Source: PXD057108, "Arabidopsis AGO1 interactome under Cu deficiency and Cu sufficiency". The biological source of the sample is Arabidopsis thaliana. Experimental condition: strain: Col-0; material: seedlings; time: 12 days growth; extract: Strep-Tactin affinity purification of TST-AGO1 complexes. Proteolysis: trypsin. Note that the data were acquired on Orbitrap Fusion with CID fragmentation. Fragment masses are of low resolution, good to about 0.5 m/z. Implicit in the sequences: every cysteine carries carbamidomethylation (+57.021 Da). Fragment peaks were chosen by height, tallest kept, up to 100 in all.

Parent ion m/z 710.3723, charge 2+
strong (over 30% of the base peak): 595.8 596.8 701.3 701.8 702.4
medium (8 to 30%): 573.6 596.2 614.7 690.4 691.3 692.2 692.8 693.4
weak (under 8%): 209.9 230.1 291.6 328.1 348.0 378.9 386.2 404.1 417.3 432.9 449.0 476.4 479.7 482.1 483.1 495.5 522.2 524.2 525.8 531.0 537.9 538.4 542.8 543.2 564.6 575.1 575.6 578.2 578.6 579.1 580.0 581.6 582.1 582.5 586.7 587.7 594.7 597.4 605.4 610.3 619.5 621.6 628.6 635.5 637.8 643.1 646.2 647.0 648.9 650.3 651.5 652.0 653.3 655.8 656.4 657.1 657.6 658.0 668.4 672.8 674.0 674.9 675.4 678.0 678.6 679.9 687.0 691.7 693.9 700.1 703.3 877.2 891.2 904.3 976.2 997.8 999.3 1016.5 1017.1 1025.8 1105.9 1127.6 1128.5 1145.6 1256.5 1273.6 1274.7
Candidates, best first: {"QVSEEKVTDEKK": 0.98}
Modified residues: none
Precursor error: +3.3 ppm
Explained intensity: 27%
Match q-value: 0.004
Measured neutral mass: 1418.730 Da
Residues the ladder does not order: Q1-V2, S3-E5, K6-K12
Fragment matches: b5 573.6, y10 2+ 596.8, prec-H2O 2+ 701.8